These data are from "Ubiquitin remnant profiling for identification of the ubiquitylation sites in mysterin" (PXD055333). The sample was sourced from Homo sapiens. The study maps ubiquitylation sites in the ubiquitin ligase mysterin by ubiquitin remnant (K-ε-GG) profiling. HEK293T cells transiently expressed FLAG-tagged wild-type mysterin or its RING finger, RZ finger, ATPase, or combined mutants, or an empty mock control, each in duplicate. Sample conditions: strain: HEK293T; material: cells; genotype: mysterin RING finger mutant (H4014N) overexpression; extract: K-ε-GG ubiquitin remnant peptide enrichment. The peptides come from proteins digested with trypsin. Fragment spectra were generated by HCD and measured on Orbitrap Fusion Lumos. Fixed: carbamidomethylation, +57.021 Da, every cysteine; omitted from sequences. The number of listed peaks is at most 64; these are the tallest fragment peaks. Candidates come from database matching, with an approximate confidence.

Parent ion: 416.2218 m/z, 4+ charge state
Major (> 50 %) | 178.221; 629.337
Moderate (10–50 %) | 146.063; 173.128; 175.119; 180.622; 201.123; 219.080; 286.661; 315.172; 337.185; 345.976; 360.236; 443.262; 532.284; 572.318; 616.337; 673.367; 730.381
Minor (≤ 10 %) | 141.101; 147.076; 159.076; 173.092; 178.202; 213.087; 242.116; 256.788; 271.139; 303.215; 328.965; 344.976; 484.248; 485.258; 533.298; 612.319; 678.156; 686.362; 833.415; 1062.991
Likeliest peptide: MSLK[+114.0429]GTTVTPDK[+114.0429]R, probability 0.80; something unlisted, probability 0.20
Precursor neutral mass: 1660.858 Da
Matched peaks: 175.119 is y1, 219.080 is b2, 315.172 is y4 2+, 443.262 is int(SLK[+114.0429]), 532.284 is y3, 629.337 is y4, 730.381 is y5, 833.415 is b7